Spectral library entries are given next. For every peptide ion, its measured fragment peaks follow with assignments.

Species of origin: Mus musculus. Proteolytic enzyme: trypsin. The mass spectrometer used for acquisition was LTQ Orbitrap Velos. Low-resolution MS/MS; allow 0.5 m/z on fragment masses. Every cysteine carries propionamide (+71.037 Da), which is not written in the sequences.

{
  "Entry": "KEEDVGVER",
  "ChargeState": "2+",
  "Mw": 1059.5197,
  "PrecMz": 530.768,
  "data": [[175.10, 147, "y1"], [224.01, 86], [240.14, 105, "b2-H2O"], [288.11, 151], [305.03, 95], [306.07, 127], [323.13, 90], [368.13, 76], [394.14, 84], [402.16, 140, "y7^2+"], [403.21, 97, "y3"], [408.04, 88], [410.14, 125], [457.28, 82], [460.12, 353, "y4"], [461.27, 82, "y4 iso1"], [484.00, 92], [485.16, 139, "b4-NH3"], [486.08, 129], [495.20, 114], [496.17, 132], [497.11, 115], [498.29, 118], [502.16, 370, "b4"], [505.02, 76], [505.72, 101], [512.23, 492], [513.17, 999], [514.14, 509], [521.11, 81], [522.12, 850, "prec-H2O^2+"], [522.74, 486, "prec-NH3^2+"], [559.33, 444, "y5"], [560.25, 161, "y5 iso1"], [674.33, 177, "y6"], [675.26, 79, "y6 iso1"], [803.29, 482, "y7"], [804.10, 121, "y7 iso1"], [932.37, 693, "y8"], [933.26, 325, "y8 iso1"]]
}
Assignment confidence: 99%

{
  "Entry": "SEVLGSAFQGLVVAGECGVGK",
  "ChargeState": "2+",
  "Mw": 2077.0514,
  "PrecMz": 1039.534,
  "data": [[360.17, 123, "y4"], [720.17, 222, "y7"], [791.48, 283, "b8 or y8"], [813.62, 120], [855.09, 188], [855.88, 165], [880.58, 135], [882.07, 140, "y18^2+"], [890.37, 332, "y9"], [899.64, 342], [900.65, 113], [919.47, 121, "b9"], [935.76, 185], [940.58, 126], [948.87, 167], [976.44, 115, "b10"], [981.70, 203], [989.04, 200], [1007.42, 131], [1013.08, 198], [1014.11, 196], [1017.30, 143], [1018.12, 212], [1021.75, 121], [1022.46, 245], [1024.72, 175], [1063.53, 331], [1078.17, 133], [1130.06, 999], [1131.01, 286], [1138.63, 200], [1142.62, 161, "y12-NH3"], [1154.40, 150], [1159.52, 178, "y12"], [1216.09, 117], [1270.64, 128, "b13-NH3 or y13-NH3"], [1287.52, 176, "y13 or b13"], [1342.43, 236], [1358.58, 155, "b14"], [1874.84, 159, "b19"]]
}
Assignment confidence: 99%